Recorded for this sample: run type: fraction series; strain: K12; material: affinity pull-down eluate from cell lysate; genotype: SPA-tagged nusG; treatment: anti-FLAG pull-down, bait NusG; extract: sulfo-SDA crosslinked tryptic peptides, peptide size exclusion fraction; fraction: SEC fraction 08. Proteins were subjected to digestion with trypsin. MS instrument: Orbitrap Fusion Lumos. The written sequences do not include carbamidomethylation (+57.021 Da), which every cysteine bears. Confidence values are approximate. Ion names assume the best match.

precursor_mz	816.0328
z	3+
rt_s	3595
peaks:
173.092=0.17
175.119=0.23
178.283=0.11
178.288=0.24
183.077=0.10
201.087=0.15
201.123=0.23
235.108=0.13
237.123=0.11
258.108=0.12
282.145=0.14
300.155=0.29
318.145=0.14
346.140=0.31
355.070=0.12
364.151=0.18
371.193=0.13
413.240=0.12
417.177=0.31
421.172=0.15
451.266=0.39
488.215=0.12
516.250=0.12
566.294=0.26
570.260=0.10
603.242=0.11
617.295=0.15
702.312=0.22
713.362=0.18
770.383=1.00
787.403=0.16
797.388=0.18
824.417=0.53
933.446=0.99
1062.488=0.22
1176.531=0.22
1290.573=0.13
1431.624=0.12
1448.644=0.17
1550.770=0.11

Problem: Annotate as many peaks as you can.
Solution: [(175.119, "y1"), (451.266, "y3"), (566.294, "y4"), (713.362, "y5"), (770.383, "y6"), (933.446, "y7"), (1062.488, "y8"), (1176.531, "y9"), (1290.573, "y10"), (1448.644, "y12"), (201.087, "b2"), (364.151, "b3"), (1431.624, "y12-NH3"), (183.077, "b2-H2O"), (346.140, "b3-H2O"), (417.177, "b4-H2O"), (488.215, "b5-H2O"), (603.242, "b6-H2O"), (173.092, "a2"), (235.108, "internal-AY"), (258.108, "internal-AAD"), (300.155, "internal-ADI"), (371.193, "internal-AADI"), (421.172, "internal-YAAD")]

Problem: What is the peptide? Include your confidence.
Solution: EAYAADITYGTNNEYGFDYLR (0.99)